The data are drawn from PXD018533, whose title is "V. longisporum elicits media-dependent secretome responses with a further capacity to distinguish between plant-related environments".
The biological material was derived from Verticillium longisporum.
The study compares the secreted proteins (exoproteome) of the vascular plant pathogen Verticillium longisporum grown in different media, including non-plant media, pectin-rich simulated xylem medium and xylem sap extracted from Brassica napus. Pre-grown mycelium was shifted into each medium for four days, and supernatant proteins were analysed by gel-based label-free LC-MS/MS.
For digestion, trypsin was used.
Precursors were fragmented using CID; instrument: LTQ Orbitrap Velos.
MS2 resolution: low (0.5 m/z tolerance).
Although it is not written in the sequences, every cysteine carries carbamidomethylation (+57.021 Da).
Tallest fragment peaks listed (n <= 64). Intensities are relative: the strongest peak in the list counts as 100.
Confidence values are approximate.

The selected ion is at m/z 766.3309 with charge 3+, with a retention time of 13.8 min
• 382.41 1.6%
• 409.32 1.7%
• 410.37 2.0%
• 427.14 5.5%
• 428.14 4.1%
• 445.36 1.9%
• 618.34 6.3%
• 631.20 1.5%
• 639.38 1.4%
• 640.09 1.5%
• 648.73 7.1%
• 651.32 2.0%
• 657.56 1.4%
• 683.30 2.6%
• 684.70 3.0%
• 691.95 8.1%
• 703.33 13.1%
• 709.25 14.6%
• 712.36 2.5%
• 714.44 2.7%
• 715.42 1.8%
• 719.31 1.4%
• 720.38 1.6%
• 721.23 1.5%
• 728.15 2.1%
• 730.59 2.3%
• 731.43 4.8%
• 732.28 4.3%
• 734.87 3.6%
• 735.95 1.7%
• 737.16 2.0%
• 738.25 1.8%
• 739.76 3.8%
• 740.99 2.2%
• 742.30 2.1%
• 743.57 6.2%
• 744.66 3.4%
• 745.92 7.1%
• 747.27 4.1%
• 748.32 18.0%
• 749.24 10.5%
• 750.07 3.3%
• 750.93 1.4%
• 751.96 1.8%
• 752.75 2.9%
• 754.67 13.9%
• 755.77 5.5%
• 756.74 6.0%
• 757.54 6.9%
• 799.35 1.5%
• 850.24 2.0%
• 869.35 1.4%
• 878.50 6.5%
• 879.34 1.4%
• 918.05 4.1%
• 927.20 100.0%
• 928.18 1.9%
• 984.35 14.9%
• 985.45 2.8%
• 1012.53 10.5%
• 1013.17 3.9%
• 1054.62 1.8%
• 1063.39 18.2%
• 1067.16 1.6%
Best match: TATGNPGTSKPGENGCQ[Deamidated]SSCGTK (65%); or TATGNPGTSKPGEN[Deamidated]GCQSSCGTK (5%)
Peak labels, taking the likeliest candidate:
- 691.95: y13++
- 878.50: y17++
- 927.20: y18++ +P
- 984.35: y19++ +N
- 1063.39: y21++ +TG
- 709.25: y21+++
- 427.14: b5-H2O
- 703.33: y21-H2O+++ or y21-NH3+++
- 1012.53: b11 or y20++